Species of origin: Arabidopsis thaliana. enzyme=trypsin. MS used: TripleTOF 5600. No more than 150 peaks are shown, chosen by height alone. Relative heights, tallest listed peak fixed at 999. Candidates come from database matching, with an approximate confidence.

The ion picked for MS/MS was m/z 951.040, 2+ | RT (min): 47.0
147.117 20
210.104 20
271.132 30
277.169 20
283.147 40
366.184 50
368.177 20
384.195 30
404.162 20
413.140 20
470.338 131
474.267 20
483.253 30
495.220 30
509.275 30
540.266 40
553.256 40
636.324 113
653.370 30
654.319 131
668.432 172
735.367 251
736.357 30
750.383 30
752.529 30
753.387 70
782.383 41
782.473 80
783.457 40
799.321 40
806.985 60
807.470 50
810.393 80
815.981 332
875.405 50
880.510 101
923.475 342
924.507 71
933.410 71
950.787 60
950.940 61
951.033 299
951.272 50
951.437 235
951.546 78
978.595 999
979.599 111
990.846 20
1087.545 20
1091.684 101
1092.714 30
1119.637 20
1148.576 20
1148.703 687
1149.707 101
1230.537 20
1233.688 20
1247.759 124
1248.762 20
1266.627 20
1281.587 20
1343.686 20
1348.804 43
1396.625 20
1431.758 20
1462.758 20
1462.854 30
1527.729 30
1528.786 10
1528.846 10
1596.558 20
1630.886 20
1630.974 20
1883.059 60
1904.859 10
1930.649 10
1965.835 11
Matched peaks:
| m/z | ion |
|---|---|
| 271.132 | b2 |
| 368.177 | b3 |
| 470.338 | y4 |
| 483.253 | internal PANTV |
| 553.256 | b5 |
| 654.319 | b6 |
| 668.432 | y6 |
| 735.367 | b7-H2O |
| 736.357 | b7-NH3 |
| 753.387 | b7 |
| 782.473 | y7 |
| 806.985 | y16-H2O(2+) |
| 807.470 | y16-NH3(2+) |
| 810.393 | b8 |
| 815.981 | y16(2+) |
| 880.510 | y17(2+) |
| 923.475 | b9 |
| 951.033 | parent(2+) |
| 978.595 | y9 |
| 979.599 | y9 M+1 |
| 1091.684 | y10 |
| 1148.703 | y11 |
| 1149.707 | y11 M+1 |
| 1247.759 | y12 |
| 1248.762 | y12 M+1 |
| 1348.804 | y13 |
| 1431.758 | b14 |
| 1462.854 | y14 |
| 1528.786 | b15 |
| 1630.974 | y16 |
Candidate: (ac)-VEPANTVGLPVNPTPLLK (confidence 99%)
Modified residues: acetylation on the N-terminus | Monoisotopic mass: 1900.0670 Da | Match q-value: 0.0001 | Measured neutral mass: 1900.065 Da